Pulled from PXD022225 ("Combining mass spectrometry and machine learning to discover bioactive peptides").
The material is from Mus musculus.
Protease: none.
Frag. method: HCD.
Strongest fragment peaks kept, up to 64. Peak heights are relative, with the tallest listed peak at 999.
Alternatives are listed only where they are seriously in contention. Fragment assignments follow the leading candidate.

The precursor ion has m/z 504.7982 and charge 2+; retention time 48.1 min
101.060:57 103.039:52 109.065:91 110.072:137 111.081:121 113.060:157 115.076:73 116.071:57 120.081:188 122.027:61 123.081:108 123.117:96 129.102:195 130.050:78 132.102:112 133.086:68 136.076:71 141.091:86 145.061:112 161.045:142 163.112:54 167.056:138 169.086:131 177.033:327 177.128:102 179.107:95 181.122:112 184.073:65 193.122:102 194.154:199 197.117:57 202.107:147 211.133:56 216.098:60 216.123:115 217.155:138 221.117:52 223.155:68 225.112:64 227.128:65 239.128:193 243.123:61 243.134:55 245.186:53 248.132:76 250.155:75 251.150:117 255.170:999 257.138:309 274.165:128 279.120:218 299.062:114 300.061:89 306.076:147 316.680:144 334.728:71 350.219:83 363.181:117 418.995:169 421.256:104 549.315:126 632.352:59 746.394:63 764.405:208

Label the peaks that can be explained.
110.072 H immonium, 132.102 y1, 211.133 b4^2+, 223.155 a2, 245.186 y2, 251.150 b2, 316.680 b6-H2O^2+, 350.219 b3, 421.256 b4, 549.315 b5, 632.352 b6-H2O, 746.394 b7-H2O, 764.405 b7

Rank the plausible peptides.
HLVAQTNLL [0.99]

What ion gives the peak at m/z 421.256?
The signal at m/z 421.256 corresponds to b4, namely the first 4 residues (HLVA), charge 1+.

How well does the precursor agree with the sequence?
From the calculated m/z, 504.7955, an error of +5.4 ppm follows.